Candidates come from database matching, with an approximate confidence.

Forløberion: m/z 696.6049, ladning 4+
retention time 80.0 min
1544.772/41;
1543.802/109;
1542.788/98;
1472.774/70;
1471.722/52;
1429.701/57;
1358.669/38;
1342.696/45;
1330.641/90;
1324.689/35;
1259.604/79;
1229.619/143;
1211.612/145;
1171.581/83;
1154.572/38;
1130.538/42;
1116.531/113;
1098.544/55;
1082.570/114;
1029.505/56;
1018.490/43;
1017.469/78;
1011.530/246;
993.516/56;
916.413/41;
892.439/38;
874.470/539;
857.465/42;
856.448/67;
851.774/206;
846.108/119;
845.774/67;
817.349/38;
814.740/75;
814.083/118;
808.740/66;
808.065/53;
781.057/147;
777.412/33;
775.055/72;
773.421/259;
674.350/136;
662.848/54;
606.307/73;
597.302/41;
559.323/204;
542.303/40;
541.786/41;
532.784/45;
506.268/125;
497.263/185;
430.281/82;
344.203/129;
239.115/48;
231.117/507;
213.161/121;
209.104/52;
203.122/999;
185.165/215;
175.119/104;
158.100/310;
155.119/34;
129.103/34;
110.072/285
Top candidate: MVLVTNTNRDDSLIEAHTVDEALAR [99%]
Mods: none; Chemical formula: C116H195N35O42S; Cleavages seen: 14 of 24; Stretches of unproven order: M1-V2, T5-D11, S12-L13, A22-A24
Marked peaks: [(203.12, "a2"), (874.47, "y8"), (231.12, "b2"), (110.07, "imm(H)"), (773.42, "y7"), (1011.53, "y9"), (185.17, "VL-CO internal"), (851.77, "y23 3+"), (559.32, "y5"), (497.26, "y9-H2O 2+"), (781.06, "y21 3+"), (1211.61, "y11"), (674.35, "y6"), (344.20, "b3"), (506.27, "y9 2+"), (213.16, "VL internal"), (814.08, "y22 3+"), (1082.57, "y10"), (175.12, "y1"), (430.28, "y4"), (1259.60, "b11"), (606.31, "y11 2+"), (856.45, "y8-H2O"), (993.52, "y9-H2O"), (662.85, "y12 2+"), (209.10, "AH internal"), (239.12, "HT internal"), (532.78, "y10-H2O 2+"), (541.79, "y10 2+"), (597.30, "y11-H2O 2+"), (542.30, "y5-NH3"), (1324.69, "y12")]

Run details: Origin (species): Arabidopsis thaliana. Recorded for this sample: genotype: PRR9:PRR9-GFP transgenic; material: seedlings; treatment: blue light 40 µmol m-2 s-1; time: 5 h blue light from ZT0 (ZT5); medium: MS medium with 3% sucrose; extract: GFP-Trap immunoprecipitation of PRR9-GFP, on-bead trypsin digest. The protease used was trypsin. Note that the data were acquired on Orbitrap Fusion Lumos with HCD fragmentation.